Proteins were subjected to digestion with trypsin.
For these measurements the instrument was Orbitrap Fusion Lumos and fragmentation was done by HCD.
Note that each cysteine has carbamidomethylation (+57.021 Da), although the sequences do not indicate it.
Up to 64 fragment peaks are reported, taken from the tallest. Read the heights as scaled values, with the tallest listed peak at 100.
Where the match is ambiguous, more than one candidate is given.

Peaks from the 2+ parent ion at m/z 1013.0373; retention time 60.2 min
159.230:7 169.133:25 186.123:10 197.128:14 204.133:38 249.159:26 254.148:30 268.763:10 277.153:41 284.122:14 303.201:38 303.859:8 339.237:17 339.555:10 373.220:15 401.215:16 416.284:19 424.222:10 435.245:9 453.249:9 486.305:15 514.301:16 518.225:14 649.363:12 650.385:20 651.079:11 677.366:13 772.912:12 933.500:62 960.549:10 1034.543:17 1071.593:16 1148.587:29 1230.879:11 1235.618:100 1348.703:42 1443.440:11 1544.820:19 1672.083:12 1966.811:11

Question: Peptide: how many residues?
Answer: Peptide length = 19 residues.

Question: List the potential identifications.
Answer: IYFGPVISNTPADYAIVGK, confident, 99%

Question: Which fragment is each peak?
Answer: 204.133: y2; 303.201: y3; 416.284: y4; 650.385: y6; 933.500: y9; 1034.543: y10; 1148.587: y11; 1235.618: y12; 1348.703: y13; 1544.820: y15; 772.912: y15^2; 277.153: b2; 424.222: b3; 677.366: b6; 186.123: y2-H2O; 249.159: a2; 649.363: a6; 169.133: int. PV-CO; 197.128: int. PV; 254.148: int. GPV; 284.122: int. PAD; 401.215: int. FGPV; 518.225: int. PADYA

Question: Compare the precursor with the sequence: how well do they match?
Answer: The error is -0.9 ppm relative to the theoretical m/z of 1013.0382.

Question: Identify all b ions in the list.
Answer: b2, b3 and b6.

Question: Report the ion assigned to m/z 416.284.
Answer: The peak at m/z 416.284 is the ion y4, which here means the last 4 residues (IVGK), charge 1+.

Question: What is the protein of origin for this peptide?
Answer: UPF0182 protein MSMEG_1959/MSMEI_1915 (MSMEG_1959, A0QTT7), residues 492 to 510.